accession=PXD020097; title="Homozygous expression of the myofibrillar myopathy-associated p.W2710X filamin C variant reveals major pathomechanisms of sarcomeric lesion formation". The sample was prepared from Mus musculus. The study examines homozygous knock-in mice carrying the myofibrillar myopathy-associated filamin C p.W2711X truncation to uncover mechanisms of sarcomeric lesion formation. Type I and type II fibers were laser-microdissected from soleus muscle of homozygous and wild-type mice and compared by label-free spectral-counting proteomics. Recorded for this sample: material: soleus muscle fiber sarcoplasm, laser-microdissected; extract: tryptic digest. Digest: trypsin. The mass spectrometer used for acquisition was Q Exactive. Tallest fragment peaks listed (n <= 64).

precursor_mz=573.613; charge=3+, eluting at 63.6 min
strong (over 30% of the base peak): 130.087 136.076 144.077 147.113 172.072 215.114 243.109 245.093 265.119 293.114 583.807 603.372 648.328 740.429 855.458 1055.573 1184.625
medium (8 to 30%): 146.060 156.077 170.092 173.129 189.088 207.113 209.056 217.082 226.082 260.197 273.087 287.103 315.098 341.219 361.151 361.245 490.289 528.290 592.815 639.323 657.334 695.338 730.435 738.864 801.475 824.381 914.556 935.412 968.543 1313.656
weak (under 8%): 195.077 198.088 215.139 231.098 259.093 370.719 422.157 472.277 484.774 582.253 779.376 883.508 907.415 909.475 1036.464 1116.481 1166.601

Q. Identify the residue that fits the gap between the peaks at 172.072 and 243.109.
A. With a residue mass of 71.037, alanine (A) matches the gap of 71.037.

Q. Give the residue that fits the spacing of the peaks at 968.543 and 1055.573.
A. A difference of 87.030 is observed; it matches serine (S), residue mass 87.032.

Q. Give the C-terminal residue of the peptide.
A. Lysine, i.e. K.

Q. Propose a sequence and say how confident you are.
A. (+57.02)-NAYEESLDHLETLK
Conf.: probable
Other candidates: none found

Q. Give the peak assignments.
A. y1 147.113 | y2 260.197 | y3 361.245 | y4 490.289 | y5 603.372 | y6 740.429 | y6^2 370.719 | y7 855.458 | y8 968.543 | y8^2 484.774 | y9 1055.573 | y9^2 528.290 | y10 1184.625 | y10^2 592.815 | y11 1313.656 | y11^2 657.334 | y12^2 738.864 | b1 172.072 | b2 243.109 | y1-NH3 130.087 | y4-H2O 472.277 | y10-H2O 1166.601 | y10-H2O^2 583.807 | y11-H2O^2 648.328 | b2-NH3 226.082 | a1 144.077 | a2 215.114 | ES-CO internal 189.088 | TL internal 215.139 | ES internal 217.082 | ET internal 231.098 | EE internal 259.093 | YE-CO internal 265.119 | YE internal 293.114 | YEE internal 422.157 | immonium Y 136.076

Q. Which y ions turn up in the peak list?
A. y1, y2, y3, y4, y5, y6, y7, y8, y9, y10, y11 and y12.

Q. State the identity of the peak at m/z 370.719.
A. m/z 370.719 is y6^2: the last 6 residues (HLETLK), charge 2+.

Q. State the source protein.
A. Myosin-1 (Myh1, Q5SX40), residues 1493 to 1506.